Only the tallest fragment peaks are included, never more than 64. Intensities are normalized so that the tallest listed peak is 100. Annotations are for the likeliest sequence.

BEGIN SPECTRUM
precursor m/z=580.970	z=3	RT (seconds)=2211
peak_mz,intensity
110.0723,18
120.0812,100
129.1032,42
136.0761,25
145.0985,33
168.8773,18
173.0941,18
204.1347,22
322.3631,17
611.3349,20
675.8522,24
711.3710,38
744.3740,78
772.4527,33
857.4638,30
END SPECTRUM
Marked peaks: 120.08 immonium F | 129.10 y1-H2O | 136.08 immonium Y | 145.10 a2 | 173.09 b2 | 204.13 y2 | 611.33 y11++ | 675.85 y12++ | 711.37 y13++
Candidate: ATFAEALQDAEKYVGK
Posterior probability: 90%
Molecular formula: C78H121N19O26
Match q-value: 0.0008
Organism: Acididesulfobacillus acetoxydans
Precursor neutral mass: 1739.888 Da
Residues whose order the peaks leave open: A1-T2, A6-V14, G15-K16

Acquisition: Derived from Acididesulfobacillus acetoxydans. Recorded for this sample: strain: DSM 29876; material: cells; medium: anoxic basal medium with glycerol and yeast extract; time: mid-exponential phase; treatment: sulfate as electron acceptor (20 mM sulfate). Proteins were digested with trypsin. Recorded with HCD fragmentation (instrument: Orbitrap Exploris 480).